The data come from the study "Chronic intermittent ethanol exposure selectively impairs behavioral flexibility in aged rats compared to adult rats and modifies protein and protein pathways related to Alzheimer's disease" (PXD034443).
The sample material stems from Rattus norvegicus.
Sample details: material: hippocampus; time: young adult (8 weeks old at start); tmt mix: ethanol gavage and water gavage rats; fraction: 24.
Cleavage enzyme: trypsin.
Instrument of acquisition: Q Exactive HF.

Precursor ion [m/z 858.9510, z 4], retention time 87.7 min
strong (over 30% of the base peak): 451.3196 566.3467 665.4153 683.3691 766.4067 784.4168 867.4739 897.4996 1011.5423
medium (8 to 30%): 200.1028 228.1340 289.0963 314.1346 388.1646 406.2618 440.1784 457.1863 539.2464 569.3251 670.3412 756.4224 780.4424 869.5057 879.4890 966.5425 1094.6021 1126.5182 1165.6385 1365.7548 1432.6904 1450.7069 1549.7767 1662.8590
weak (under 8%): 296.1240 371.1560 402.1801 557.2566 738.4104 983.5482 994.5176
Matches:
#1 [+304.2071]-TYNTINPTDGSVIC[+57.0215]QVSLAQVSDVDK[+304.2071] (99%)
Chemical formula: C135[13C]14H244N34[15N]4O51S | Calculated monoisotopic mass: 3431.7739 Da | Bonds covered: 15 of 25 | Source protein: Cytosolic 10-formyltetrahydrofolate dehydrogenase (Aldh1l1, P28037) | Organism: Rattus norvegicus | Measured neutral mass: 3431.775 Da | Residues whose order the peaks leave open: P7-V16, S17-L18
Fragment ions: 200.1028 [internal-AQ]; 228.1340 [internal-IN]; 289.0963 [internal-C[+57.0215]Q]; 296.1240 [internal-PTD-H2O]; 314.1346 [internal-PTD]; 371.1560 [internal-PTDG]; 388.1646 [internal-C[+57.0215]QV]; 402.1801 [internal-IC[+57.0215]Q]; 406.2618 [b1]; 451.3196 [y1]; 557.2566 [internal-PTDGSV]; 566.3467 [y2]; 569.3251 [b2]; 665.4153 [y3]; 683.3691 [b3]; 756.4224 [a4]; 766.4067 [b4-H2O]; 780.4424 [y4]; 784.4168 [b4]; 867.4739 [y5]; 869.5057 [a5]; 879.4890 [b5-H2O]; 897.4996 [b5]; 966.5425 [y6]; 983.5482 [a6]; 994.5176 [b6-NH3]; 1011.5423 [b6]; 1094.6021 [y7]; 1165.6385 [y8]; 1365.7548 [y10]; 1450.7069 [b11-H2O]; 1549.7767 [b12-H2O]; 1662.8590 [b13-H2O]